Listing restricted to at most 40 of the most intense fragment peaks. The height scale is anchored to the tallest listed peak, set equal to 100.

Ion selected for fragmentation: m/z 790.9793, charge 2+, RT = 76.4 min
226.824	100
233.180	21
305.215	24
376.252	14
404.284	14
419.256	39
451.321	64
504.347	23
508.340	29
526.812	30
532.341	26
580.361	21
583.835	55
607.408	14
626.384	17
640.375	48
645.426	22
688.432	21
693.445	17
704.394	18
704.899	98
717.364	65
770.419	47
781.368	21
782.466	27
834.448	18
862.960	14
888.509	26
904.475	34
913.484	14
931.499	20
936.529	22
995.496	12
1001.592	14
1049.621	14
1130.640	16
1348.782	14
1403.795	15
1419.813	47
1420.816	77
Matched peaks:
mz,ion
451.321,y1+ +K[+304.2071]
580.361,y2+ +Q[+0.9840]
693.445,y3+ +L
936.529,y5+ +NE
1049.621,y6+ +L
419.256,b1+ +[+304.2071]-N
532.341,b2+ +I
645.426,b3+ +L
888.509,b5+ +NE
1001.592,b6+ +L
1130.640,b7+ +Q[+0.9840]
504.347,a2+
782.466,precursor-NH3++
305.215,intact tag
Assignment: [+304.2071]-NILNELQ[+0.9840]K[+304.2071]
Certainty: 99%
Lower-ranked matches: none close
Chemical formula: C58[13C]14H123N13[15N]4O21
Precursor error: +0.6 ppm
Bonds covered: 6 of 7
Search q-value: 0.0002
Measured neutral mass: 1579.944 Da
Stretches of unproven order: N4-E5

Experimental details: Protease: trypsin. For these measurements the instrument was Orbitrap Fusion Lumos.